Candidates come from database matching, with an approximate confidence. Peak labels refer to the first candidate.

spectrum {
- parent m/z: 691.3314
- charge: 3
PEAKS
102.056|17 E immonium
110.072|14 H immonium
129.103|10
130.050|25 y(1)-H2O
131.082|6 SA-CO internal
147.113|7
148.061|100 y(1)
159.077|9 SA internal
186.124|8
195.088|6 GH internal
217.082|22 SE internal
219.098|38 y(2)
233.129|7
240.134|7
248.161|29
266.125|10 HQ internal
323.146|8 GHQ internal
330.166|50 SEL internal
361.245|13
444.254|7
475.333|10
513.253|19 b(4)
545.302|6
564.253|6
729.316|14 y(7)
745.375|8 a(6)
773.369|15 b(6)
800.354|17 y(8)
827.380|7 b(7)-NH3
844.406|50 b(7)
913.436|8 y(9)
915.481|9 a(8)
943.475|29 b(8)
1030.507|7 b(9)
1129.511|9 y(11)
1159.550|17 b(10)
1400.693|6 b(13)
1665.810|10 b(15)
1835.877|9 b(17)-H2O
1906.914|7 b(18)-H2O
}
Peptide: NNRQPYAVSELAGHQTSAE
Certainty: 99%
Error: +0.2 ppm
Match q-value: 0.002
Source protein: Large ribosomal subunit protein uL4 (Rpl4, Q9D8E6)
Order not shown by the fragments: N1-Q4, P5-Y6, H14-Q15, T16-S17

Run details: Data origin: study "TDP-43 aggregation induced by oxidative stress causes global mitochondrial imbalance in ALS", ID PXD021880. Organism of origin: Mus musculus. Proteins were subjected to digestion with trypsin. Acquisition instrument: Q Exactive HF. Fragments with a clear isotope pattern were recalculated as singly charged ions.